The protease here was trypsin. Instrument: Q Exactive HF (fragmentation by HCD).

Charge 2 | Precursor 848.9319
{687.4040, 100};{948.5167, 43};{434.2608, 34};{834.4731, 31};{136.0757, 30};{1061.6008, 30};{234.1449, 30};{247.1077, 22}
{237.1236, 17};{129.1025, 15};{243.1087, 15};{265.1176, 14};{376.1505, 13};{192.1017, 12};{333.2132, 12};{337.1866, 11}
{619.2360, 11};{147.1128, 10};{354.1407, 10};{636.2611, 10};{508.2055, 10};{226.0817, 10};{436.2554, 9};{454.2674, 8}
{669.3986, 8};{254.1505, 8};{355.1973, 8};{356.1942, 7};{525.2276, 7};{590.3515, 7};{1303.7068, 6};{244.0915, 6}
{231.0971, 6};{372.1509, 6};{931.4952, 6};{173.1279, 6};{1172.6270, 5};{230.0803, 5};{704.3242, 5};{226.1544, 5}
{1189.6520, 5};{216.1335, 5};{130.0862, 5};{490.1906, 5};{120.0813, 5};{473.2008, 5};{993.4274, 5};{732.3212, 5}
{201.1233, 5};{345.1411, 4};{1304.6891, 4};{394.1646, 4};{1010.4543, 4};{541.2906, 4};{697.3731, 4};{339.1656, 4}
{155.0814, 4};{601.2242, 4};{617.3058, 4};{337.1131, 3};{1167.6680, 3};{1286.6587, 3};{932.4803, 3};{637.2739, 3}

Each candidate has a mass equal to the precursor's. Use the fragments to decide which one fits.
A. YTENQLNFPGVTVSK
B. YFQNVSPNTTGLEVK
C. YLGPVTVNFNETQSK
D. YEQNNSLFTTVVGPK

A, i.e. YTENQLNFPGVTVSK. In terms of matched b and y ions, the counts are 16 for A, 1 for B, 2 for C and 1 for D.

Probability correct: 99%
Fragment assignments: immonium F (120.08), y1-H2O (129.10), y1-NH3 (130.09), immonium Y (136.08), y1 (147.11), PG internal (155.08), VT-CO internal (173.13), VT internal (201.12), y2-H2O (216.13), EN-H2O internal (226.08), TE internal (231.10), y2 (234.14), a2 (237.12), NQ internal (243.11), EN internal (244.09), b2-H2O (247.11), PGV internal (254.15), b2 (265.12), y3 (333.21), TEN internal (345.14), ENQ-H2O internal (354.14), PGVT internal (355.20), NQL internal (356.19), ENQ internal (372.15), b3-H2O (376.15), b3 (394.16), y4 (434.26), PGVTV internal (454.27), TENQ internal (473.20), b4-H2O (490.19), b4 (508.21), y6 (590.35), b5-NH3 (619.24), b5 (636.26), y7-H2O (669.40), y7 (687.40), b6-NH3 (732.32), y8 (834.47), y9-NH3 (931.50), y9 (948.52), b8-NH3 (993.43), b8 (1010.45), y10 (1061.60), y11-NH3 (1172.63), y11 (1189.65), y12 (1303.71)